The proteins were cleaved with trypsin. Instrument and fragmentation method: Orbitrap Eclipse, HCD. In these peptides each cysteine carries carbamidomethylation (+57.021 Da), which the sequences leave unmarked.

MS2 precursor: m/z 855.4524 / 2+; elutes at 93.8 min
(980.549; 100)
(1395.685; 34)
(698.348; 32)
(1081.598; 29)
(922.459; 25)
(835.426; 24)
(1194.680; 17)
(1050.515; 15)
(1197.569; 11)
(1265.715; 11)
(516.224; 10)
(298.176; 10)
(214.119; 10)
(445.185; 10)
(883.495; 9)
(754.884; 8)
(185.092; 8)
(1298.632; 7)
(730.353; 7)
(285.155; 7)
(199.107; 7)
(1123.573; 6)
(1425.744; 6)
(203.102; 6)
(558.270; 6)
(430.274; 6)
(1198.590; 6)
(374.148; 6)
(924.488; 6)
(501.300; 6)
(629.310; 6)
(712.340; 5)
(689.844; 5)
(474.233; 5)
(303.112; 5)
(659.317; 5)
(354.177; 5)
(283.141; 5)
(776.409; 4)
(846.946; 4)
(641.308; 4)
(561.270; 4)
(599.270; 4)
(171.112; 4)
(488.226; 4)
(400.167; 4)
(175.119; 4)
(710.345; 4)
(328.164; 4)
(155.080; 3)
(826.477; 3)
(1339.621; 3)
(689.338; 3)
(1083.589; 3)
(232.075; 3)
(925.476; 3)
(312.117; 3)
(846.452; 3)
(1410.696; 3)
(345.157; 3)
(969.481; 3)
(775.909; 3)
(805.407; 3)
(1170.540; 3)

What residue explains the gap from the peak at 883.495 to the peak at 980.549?
The step is 97.054; proline (P) has residue mass 97.053 and matches it.

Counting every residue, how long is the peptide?
18 residues in total.

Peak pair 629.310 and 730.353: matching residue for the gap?
It works out to 101.043, which fits threonine (T) (residue mass 101.048).

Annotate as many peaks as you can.
175.12 is y1 | 430.27 is y4 | 826.48 is y8 | 883.50 is y9 | 980.55 is y10 | 1081.60 is y11 | 1194.68 is y12 | 1265.72 is y13 | 1425.74 is y14 | 214.12 is b3 | 285.16 is b4 | 445.19 is b5 | 516.22 is b6 | 629.31 is b7 | 730.35 is b8 | 775.91 is y16-NH3(2+) | 712.34 is b8-H2O | 488.23 is a6 | 846.45 is parent-H2O(2+) | 846.95 is parent-NH3(2+) | 155.08 is internal PG | 171.11 is internal TP-CO | 199.11 is internal TP | 232.08 is internal AC | 303.11 is internal AAC | 345.16 is internal CAL | 374.15 is internal AAAC | 776.41 is y16-NH3(2+) 13C

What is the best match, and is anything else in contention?
AAAACALTPGPLADLAAR
Certainty: confident
Likely also present: TTLPTFQSPEFSVTR [z=2] - 203.10 is b2 | 835.43 is y7 | 922.46 is y8 | 1050.52 is y9 | 1298.63 is y11 | 1395.69 is y12